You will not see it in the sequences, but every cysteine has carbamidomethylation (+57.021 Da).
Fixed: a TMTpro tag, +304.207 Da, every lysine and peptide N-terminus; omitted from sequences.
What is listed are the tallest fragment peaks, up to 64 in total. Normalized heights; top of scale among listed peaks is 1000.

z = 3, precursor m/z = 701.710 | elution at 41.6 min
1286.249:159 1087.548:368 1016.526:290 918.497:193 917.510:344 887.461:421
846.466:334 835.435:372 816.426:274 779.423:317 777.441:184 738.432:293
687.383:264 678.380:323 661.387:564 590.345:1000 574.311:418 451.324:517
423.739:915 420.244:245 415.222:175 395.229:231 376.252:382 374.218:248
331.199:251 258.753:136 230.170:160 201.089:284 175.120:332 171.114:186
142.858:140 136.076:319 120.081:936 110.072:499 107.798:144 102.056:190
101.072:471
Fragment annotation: 175.120 y1 +R | 374.218 y3 +AQ | 687.383 y6 +LAE | 816.426 y7 +E | 887.461 y8 +A | 1087.548 y10 +AE | 420.244 b1 +D | 590.345 b3 +LG | 661.387 b4 +A | 846.466 b6 +QG | 917.510 b7 +A | 101.072 imm. Q | 102.056 imm. E
Suggested sequence: DLGAQGAVAEAELAEAQR
Confidence in the match: confident
PTMs: only the fixed ones
Cleavages seen: 11 of 17

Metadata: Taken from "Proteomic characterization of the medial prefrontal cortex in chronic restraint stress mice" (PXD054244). The specimen is from Mus musculus. Conditions of this sample: material: medial prefrontal cortex. The digesting enzyme was trypsin. Acquisition was done on Orbitrap Fusion Lumos.